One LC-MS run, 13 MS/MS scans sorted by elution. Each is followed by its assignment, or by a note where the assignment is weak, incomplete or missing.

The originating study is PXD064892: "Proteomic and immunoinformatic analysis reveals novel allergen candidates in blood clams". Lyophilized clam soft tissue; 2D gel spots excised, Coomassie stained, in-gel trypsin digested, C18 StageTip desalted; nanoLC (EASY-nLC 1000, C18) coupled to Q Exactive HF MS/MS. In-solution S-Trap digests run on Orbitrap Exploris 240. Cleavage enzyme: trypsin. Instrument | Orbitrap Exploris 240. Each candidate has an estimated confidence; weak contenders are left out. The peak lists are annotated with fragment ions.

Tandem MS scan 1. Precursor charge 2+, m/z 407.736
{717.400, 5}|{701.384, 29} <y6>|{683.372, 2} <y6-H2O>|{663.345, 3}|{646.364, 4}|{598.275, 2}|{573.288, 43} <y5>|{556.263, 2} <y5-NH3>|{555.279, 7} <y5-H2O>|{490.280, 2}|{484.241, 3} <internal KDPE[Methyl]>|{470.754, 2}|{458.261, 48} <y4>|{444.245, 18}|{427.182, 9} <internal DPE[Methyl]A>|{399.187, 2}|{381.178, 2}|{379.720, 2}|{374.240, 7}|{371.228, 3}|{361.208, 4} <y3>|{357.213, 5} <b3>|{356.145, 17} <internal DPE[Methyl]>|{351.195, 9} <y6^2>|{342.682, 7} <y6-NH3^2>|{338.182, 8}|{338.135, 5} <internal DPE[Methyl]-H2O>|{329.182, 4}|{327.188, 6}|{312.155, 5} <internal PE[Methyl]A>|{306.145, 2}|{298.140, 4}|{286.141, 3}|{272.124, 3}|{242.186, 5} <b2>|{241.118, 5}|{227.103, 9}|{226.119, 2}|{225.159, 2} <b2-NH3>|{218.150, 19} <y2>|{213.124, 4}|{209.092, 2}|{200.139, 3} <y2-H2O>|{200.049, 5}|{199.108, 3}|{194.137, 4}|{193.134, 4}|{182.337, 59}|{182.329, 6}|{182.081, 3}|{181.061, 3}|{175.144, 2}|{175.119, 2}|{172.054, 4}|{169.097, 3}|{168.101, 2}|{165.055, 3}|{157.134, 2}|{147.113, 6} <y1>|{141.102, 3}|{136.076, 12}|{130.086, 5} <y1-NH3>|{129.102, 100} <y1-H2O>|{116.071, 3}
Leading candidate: IKDPE[Methyl]AK
Confidence: 0.85

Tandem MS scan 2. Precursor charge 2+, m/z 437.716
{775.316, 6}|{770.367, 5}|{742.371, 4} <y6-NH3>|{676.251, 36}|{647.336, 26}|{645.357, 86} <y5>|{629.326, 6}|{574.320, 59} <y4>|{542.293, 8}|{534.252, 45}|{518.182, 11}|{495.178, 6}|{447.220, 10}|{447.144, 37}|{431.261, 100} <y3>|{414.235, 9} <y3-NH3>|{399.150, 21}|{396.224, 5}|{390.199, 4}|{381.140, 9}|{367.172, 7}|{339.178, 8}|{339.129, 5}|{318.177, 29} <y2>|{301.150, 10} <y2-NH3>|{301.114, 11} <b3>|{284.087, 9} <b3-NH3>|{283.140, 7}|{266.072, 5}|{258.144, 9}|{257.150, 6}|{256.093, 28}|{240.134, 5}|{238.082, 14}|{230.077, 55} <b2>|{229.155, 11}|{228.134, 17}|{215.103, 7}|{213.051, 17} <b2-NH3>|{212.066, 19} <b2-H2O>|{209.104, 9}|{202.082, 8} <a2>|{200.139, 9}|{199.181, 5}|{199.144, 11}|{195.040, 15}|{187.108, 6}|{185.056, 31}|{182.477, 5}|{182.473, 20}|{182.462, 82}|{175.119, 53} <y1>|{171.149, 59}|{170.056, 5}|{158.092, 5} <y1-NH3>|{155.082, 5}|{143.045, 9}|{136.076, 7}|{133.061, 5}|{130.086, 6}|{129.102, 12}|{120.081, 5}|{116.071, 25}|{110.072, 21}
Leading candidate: DNAE[Methyl]LE[Methyl]R
Confidence: 0.90

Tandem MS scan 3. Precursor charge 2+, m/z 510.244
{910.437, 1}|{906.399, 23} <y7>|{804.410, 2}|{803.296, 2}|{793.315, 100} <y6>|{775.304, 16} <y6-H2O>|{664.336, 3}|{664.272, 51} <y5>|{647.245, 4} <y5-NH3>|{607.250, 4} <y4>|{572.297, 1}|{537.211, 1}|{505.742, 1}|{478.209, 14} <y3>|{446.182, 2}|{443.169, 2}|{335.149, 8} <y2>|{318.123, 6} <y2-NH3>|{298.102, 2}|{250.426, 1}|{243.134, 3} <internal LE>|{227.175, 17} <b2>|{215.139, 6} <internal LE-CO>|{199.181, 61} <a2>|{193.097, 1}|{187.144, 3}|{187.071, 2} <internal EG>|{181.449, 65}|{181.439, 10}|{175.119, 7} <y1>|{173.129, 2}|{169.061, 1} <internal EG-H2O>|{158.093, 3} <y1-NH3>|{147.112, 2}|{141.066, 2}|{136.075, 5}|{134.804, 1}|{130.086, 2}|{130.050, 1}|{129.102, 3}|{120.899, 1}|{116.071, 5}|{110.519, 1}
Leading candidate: LLEGEE[Methyl]C[Carbamidomethyl]R
Confidence: 0.80
Not ruled out: LLEGE[Methyl]EC[Carbamidomethyl]R, probability 0.10
Too few site-determining ions to place the modification firmly.

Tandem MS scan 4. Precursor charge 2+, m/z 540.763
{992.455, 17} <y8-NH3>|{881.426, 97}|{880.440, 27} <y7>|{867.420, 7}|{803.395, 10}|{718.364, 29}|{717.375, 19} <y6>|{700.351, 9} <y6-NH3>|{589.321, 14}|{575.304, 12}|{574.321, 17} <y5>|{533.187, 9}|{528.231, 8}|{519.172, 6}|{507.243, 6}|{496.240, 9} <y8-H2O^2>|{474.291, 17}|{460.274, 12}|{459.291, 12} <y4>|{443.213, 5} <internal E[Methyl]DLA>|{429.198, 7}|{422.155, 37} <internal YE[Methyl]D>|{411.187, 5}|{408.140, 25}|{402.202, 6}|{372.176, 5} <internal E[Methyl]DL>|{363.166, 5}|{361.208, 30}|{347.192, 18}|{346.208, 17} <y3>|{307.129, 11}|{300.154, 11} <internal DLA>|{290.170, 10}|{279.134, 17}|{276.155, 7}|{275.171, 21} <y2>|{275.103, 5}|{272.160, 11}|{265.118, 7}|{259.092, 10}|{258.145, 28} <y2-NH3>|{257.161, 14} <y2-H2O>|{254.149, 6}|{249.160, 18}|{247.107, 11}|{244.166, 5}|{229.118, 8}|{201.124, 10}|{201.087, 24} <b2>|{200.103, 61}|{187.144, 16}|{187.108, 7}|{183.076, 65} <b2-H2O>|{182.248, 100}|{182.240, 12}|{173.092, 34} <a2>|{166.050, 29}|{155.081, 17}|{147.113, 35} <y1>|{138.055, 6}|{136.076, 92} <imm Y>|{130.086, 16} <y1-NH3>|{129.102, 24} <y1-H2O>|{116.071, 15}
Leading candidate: AEYE[Methyl]DLAQK
Confidence: 0.90

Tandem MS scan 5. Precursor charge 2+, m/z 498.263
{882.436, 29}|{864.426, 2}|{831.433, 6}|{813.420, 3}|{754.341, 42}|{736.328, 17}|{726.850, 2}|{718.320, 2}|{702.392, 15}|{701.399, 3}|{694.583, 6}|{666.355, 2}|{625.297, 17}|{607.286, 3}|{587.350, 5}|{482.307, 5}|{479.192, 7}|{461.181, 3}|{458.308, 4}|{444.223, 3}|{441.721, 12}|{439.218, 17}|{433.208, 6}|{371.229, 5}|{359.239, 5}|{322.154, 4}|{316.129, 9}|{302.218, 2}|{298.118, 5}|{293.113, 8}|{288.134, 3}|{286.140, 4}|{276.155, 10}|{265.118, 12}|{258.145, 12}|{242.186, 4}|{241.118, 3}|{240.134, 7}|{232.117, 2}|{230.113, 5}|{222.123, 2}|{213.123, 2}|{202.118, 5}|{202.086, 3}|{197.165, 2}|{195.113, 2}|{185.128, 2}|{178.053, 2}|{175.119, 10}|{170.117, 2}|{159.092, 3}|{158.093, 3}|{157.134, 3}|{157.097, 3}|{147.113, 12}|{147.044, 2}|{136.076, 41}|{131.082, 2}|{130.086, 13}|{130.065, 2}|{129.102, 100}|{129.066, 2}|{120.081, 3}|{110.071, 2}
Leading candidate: not identified

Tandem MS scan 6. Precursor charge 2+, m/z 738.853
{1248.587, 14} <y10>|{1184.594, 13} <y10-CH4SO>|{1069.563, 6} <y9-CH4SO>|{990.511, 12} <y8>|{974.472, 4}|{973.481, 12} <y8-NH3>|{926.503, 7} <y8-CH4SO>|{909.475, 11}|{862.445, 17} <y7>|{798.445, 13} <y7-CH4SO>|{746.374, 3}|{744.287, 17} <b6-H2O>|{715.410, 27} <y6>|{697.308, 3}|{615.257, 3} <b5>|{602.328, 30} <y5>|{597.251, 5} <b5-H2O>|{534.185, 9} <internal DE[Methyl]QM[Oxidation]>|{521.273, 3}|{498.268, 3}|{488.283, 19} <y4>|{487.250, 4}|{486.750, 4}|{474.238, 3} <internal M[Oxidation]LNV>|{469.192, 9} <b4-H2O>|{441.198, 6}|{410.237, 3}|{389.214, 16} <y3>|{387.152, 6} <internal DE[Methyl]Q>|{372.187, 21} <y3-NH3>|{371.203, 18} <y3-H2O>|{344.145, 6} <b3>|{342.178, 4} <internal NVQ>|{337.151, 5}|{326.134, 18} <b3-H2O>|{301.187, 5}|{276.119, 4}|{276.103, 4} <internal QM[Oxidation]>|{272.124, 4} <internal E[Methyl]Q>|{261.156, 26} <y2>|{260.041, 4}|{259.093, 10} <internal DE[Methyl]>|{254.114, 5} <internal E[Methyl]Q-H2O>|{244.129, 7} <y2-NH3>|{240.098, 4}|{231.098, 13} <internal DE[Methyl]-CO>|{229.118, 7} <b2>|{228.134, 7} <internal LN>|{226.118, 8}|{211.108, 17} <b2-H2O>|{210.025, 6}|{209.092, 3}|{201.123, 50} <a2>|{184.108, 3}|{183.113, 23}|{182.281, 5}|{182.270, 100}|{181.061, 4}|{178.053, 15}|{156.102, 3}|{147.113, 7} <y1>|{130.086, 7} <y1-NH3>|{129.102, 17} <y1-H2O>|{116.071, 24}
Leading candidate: EVDE[Methyl]QM[Oxidation]LNVQNK
Confidence: 0.90

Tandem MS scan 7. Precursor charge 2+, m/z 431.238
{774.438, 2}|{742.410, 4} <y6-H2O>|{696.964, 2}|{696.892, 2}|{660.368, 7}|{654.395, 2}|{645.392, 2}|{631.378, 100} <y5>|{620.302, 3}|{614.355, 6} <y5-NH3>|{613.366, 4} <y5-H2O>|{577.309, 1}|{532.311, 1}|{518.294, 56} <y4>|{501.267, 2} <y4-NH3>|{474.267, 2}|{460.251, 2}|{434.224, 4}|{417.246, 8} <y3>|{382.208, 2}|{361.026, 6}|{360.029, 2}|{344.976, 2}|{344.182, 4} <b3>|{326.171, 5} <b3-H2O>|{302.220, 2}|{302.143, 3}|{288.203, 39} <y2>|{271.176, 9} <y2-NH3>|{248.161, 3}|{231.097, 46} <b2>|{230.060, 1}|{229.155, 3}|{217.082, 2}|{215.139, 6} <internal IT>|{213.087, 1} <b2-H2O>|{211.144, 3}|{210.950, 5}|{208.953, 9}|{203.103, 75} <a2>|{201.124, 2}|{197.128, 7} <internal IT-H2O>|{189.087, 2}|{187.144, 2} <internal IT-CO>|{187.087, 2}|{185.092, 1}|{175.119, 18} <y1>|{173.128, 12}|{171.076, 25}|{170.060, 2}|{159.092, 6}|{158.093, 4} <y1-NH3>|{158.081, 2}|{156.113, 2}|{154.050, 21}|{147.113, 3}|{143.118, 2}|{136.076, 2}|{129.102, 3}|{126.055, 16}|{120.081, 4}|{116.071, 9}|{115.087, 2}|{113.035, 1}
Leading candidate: TEITELR
Confidence: 0.80

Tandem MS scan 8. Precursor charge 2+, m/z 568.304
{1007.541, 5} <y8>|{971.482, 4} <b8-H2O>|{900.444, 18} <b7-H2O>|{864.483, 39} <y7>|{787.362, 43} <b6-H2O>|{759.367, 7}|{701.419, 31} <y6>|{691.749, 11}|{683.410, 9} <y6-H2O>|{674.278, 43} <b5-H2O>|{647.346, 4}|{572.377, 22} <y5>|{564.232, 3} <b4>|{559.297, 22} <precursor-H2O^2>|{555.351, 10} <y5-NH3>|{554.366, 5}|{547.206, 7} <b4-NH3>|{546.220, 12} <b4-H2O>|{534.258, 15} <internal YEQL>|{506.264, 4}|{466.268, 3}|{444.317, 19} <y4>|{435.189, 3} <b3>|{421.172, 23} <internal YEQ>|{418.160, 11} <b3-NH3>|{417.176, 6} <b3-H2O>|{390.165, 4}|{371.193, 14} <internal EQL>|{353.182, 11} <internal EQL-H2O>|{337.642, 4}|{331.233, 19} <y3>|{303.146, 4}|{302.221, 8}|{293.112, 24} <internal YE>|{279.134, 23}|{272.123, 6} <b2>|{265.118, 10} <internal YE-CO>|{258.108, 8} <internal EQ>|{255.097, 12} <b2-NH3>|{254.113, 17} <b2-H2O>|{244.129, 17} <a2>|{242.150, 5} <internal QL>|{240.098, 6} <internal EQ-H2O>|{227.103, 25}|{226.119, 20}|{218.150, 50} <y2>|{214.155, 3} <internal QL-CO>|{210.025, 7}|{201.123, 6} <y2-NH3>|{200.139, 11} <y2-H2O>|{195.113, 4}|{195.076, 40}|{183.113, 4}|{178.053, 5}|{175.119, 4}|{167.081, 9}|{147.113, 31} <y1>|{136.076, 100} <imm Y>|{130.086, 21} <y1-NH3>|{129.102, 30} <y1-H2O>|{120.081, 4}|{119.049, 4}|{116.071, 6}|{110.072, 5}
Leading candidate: QE[Methyl]YEQLIAK
Confidence: 0.90

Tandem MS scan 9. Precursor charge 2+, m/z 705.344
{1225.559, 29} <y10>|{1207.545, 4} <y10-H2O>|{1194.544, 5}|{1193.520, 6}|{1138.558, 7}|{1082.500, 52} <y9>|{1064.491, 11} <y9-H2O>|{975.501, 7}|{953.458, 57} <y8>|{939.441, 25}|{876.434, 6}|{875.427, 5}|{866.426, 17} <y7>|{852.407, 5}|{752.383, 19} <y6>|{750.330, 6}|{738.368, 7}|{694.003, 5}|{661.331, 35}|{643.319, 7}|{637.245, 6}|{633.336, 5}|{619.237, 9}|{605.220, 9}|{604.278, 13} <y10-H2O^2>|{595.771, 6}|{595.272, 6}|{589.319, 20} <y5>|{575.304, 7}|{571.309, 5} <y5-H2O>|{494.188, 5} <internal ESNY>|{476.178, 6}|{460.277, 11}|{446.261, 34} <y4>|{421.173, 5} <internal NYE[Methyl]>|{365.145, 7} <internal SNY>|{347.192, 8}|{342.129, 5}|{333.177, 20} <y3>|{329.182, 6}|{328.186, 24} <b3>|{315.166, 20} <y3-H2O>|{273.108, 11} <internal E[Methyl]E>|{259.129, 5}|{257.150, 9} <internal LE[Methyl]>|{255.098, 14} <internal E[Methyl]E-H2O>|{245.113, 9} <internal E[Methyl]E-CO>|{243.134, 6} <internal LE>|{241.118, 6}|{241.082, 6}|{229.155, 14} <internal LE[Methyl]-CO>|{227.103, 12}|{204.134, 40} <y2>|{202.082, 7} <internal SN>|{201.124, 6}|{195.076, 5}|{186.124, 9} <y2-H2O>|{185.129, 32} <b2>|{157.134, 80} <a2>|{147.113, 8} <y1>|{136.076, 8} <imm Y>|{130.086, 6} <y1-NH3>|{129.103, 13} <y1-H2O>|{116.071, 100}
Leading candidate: ALE[Methyl]ESNYE[Methyl]LEGK
Confidence: 0.80
Not ruled out: ALE[Methyl]ESNYELE[Methyl]GK, probability 0.10
Too few site-determining ions to place the modification firmly.

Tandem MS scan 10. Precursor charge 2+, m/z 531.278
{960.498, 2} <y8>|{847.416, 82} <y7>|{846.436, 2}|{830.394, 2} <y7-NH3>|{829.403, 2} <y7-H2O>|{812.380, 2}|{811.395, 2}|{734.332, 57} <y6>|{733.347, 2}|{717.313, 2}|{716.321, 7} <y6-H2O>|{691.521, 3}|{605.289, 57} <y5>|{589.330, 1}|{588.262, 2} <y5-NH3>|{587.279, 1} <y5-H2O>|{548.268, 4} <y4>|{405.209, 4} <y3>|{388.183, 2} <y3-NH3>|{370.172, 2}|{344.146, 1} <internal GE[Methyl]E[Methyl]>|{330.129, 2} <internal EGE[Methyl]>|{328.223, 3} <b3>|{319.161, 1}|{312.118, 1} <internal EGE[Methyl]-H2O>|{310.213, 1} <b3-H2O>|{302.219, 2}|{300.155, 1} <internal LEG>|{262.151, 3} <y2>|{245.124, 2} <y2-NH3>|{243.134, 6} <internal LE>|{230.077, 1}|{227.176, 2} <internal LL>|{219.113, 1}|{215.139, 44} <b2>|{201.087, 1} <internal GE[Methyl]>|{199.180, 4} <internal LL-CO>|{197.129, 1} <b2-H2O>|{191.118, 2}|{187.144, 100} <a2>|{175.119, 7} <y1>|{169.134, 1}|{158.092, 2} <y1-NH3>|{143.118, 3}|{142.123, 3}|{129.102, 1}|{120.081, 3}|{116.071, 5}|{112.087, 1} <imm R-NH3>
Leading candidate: TLLEGE[Methyl]E[Methyl]SR
Confidence: 0.90

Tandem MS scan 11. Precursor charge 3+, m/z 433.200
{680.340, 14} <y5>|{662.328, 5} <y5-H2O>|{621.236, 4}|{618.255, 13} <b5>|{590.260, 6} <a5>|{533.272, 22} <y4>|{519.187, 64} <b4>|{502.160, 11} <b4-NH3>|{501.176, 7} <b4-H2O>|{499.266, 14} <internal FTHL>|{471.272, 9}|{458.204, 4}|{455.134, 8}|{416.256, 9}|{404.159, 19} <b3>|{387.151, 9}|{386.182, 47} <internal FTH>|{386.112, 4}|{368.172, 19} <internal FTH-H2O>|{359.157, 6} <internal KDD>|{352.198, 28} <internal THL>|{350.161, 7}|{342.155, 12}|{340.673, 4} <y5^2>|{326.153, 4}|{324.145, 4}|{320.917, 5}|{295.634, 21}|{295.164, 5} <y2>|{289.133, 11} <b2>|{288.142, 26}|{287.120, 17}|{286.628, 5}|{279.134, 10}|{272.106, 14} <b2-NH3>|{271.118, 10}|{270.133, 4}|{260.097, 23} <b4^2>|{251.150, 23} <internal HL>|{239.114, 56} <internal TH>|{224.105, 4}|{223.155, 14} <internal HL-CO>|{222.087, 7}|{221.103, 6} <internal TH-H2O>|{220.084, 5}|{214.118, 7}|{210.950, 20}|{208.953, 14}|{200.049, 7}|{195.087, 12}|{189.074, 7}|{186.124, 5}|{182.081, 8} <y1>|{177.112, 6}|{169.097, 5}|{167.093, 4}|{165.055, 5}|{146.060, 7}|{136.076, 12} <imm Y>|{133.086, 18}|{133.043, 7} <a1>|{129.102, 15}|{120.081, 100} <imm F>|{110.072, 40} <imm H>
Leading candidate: C[Carbamidomethyl]KDDVFTHLY
Confidence: 0.99

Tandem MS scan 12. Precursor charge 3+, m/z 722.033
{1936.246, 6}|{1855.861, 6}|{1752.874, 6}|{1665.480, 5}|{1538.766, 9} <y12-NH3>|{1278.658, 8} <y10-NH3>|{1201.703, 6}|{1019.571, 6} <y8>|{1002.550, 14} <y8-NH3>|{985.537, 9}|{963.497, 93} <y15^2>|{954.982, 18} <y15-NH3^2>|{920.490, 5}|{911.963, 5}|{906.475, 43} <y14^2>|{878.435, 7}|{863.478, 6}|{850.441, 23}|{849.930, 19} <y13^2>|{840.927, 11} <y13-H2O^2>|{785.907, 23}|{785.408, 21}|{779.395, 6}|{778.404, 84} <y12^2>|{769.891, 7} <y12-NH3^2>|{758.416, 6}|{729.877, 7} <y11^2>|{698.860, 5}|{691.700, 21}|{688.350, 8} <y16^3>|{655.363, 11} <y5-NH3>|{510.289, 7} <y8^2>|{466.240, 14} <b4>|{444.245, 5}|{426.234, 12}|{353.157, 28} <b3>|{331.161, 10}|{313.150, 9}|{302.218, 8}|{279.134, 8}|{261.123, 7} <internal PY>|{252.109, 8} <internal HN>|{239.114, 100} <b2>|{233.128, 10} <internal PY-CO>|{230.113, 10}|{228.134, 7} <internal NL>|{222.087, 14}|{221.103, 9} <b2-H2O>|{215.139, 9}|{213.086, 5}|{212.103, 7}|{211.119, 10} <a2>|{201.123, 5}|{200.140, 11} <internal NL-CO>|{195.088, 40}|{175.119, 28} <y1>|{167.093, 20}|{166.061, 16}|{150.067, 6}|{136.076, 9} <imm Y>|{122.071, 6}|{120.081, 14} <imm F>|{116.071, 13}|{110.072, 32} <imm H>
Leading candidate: THNLE[Methyl]PYFESFINNLRR
Confidence: 0.40

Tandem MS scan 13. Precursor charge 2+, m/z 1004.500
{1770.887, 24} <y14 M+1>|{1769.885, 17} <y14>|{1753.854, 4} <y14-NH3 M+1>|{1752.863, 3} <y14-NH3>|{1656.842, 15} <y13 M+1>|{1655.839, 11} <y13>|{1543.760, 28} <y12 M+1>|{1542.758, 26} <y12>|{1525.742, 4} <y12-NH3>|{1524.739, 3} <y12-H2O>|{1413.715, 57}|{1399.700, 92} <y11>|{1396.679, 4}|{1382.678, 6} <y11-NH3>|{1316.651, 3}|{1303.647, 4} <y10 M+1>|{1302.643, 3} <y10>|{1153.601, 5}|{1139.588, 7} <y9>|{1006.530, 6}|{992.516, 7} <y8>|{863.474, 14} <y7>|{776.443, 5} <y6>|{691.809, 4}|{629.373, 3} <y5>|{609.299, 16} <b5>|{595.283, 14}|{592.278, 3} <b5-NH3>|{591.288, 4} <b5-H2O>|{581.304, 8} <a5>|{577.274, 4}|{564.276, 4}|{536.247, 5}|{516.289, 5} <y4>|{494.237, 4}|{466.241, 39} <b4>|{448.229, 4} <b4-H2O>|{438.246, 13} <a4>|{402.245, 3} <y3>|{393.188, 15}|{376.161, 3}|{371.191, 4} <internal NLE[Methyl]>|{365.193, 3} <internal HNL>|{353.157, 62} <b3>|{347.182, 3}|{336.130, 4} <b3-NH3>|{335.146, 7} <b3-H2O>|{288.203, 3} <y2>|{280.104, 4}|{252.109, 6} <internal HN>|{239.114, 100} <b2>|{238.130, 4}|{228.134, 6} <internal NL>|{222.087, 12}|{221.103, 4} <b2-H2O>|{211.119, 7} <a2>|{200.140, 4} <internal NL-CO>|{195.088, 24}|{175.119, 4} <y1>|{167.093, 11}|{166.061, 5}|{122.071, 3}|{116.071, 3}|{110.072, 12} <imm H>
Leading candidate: THNLE[Methyl]PYFESFINNLR
Confidence: 0.85